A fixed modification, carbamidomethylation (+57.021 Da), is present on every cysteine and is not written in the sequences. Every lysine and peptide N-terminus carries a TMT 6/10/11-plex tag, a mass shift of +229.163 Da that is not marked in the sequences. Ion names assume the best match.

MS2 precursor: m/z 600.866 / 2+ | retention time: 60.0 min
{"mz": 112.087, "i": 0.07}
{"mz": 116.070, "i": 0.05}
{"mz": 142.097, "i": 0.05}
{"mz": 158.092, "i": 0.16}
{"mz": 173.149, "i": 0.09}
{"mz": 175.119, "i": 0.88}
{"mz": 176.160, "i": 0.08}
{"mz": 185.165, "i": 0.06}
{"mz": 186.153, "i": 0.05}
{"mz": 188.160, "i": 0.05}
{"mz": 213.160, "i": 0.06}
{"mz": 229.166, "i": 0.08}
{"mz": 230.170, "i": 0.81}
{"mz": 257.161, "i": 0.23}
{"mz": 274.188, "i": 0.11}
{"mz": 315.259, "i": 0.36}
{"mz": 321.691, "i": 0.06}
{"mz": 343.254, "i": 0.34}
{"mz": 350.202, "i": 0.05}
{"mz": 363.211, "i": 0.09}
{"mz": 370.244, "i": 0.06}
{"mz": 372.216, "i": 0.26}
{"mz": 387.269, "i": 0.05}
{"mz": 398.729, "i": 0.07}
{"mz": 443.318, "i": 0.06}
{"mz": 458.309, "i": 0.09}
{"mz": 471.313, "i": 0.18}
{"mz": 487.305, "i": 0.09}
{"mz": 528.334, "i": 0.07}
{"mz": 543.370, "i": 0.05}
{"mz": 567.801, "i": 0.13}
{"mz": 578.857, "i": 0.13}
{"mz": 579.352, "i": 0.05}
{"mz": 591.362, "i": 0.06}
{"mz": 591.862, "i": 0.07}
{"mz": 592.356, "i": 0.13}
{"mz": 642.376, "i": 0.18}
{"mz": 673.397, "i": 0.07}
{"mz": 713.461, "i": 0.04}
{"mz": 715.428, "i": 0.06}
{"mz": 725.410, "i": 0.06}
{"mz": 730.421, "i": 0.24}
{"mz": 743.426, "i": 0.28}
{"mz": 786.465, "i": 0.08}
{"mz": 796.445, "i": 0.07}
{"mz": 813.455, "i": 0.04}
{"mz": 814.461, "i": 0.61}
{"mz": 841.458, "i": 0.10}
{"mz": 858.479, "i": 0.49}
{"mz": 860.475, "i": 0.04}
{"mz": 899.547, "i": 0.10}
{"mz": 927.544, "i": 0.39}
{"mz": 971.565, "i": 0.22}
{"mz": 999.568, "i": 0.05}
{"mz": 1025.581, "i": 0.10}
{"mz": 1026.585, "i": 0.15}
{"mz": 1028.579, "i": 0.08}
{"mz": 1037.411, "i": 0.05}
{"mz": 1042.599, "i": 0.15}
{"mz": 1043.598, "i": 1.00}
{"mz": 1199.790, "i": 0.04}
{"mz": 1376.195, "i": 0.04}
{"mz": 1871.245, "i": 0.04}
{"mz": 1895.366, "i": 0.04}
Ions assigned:
  175.119 y1+
  230.170 whole tag
  814.461 b6+
  858.479 y8+
  927.544 b7+
  315.259 a1+
  343.254 b1+
  743.426 b5+
  730.421 y7+
  257.161 y2-NH3+
  642.376 b4+
  471.313 b2+
  158.092 y1-NH3+
  592.356 prec-NH3++
  274.188 y2+
  841.458 y8-NH3+
  899.547 a7+
  458.309 y4+
  786.465 a6+
  112.087 R-NH3 immonium
  528.334 b3+
  591.862 prec-H2O++
  673.397 y6+
  796.445 b6-H2O+
  213.160 internal IV
  715.428 a5+
  370.244 y3-NH3+
  185.165 internal IV-CO
  443.318 a2+
  725.410 b5-H2O+
  387.269 y3+
Best match: LQGNTAIVR
Posterior probability: 99%
Chemical formula: C49[13C]4H94N15[15N]O15 | Monoisotopic mass: 1199.7189 Da | Share of listed intensity explained: 64% | Protein: UDP-N-acetylglucosamine 1-carboxyvinyltransferase (murA, Q31QC2) | Position in protein: 323-331

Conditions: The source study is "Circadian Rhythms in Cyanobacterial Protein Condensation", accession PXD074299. The material is from Synechococcus elongatus PCC 7942 = FACHB-805. Sample details: strain: PCC 7942; time: dusk; extract: insoluble pellet fraction. Protease used: trypsin. MS2 spectra: HCD, acquired on Orbitrap Fusion Lumos.